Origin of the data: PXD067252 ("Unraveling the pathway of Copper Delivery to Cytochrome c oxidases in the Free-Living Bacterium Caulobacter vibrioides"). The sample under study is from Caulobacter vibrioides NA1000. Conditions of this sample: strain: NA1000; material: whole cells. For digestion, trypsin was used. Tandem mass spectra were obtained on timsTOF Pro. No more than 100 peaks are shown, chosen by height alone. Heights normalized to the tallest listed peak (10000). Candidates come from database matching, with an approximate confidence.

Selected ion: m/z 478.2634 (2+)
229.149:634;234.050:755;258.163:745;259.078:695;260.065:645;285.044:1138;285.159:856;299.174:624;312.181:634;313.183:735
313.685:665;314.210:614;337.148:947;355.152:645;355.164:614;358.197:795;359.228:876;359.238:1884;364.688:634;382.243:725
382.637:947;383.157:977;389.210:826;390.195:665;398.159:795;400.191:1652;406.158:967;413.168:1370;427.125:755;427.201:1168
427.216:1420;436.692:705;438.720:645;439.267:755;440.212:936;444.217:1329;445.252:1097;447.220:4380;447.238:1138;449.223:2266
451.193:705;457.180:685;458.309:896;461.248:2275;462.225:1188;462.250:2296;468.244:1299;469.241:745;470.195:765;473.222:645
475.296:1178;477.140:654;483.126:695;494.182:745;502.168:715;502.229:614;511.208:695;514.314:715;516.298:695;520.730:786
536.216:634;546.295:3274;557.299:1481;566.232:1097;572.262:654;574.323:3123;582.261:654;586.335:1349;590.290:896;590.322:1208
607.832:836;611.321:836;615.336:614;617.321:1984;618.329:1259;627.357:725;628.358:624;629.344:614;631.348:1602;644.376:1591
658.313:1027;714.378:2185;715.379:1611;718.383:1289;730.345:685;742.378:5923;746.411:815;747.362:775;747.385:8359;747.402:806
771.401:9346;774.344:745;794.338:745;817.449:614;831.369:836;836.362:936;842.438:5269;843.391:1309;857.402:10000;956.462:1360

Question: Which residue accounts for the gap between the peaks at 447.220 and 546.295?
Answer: Observed 99.075, residue mass 99.068, matched to valine (V).

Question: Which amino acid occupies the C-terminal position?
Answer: Lysine [K].

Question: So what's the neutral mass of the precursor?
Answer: 954.512 Da, where the mass equals 2 times (m/z − 1.00728).

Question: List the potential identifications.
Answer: {"LAGPAVGDQK": "99%"}

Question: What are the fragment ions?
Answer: y3 390.20, int(PAVGD) 440.21, y4 447.22, y5 546.30, y6 617.32, y6 iso1 618.33, y7 714.38, y7 iso1 715.38, y8 771.40, y9 842.44

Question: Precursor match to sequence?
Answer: The computed m/z is 478.2640; the error is therefore -1.3 ppm.

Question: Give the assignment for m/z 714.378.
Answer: The peak at m/z 714.378 comes from y7, that is, the last 7 residues (PAVGDQK), charge 1+.

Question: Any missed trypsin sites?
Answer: None.

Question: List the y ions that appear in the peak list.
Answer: y3, y4, y5, y6, y7, y8 and y9.